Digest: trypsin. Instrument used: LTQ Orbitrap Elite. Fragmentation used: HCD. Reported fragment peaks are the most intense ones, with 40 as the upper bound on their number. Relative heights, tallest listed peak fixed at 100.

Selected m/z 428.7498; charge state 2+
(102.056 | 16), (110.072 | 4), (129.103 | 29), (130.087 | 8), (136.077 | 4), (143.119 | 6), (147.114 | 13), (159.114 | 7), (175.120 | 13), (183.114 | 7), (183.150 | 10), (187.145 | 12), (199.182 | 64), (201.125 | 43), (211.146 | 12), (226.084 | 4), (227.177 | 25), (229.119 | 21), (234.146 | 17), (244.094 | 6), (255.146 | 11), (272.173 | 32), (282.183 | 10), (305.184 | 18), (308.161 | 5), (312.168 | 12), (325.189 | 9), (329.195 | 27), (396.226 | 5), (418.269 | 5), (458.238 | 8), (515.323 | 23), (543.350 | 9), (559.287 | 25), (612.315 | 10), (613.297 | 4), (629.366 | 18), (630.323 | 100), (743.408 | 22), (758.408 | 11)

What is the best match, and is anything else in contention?
LLATEGPR
Assignment confidence: firm, 99%
Not ruled out: none

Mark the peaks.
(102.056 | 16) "imm(E)", (110.072 | 4) "?", (129.103 | 29) "?", (130.087 | 8) "?", (136.077 | 4) "?", (143.119 | 6) "?", (147.114 | 13) "?", (159.114 | 7) "?", (175.120 | 13) "y1", (183.114 | 7) "?", (183.150 | 10) "?", (187.145 | 12) "?", (199.182 | 64) "a2", (201.125 | 43) "?", (211.146 | 12) "?", (226.084 | 4) "?", (227.177 | 25) "b2", (229.119 | 21) "?", (234.146 | 17) "?", (244.094 | 6) "?", (255.146 | 11) "y2-17", (272.173 | 32) "y2", (282.183 | 10) "?", (305.184 | 18) "?", (308.161 | 5) "?", (312.168 | 12) "y3-17", (325.189 | 9) "?", (329.195 | 27) "y3", (396.226 | 5) "?", (418.269 | 5) "?", (458.238 | 8) "y4", (515.323 | 23) "?", (543.350 | 9) "?", (559.287 | 25) "y5", (612.315 | 10) "y6-18", (613.297 | 4) "y6-17", (629.366 | 18) "?", (630.323 | 100) "y6", (743.408 | 22) "y7", (758.408 | 11) "?"
Likely also present: VENPIASK (2+), giving 147.114 y1, 229.119 b2, 234.146 y2, 305.184 y3, 418.269 y4, 515.323 y5, 629.366 y6, 758.408 y7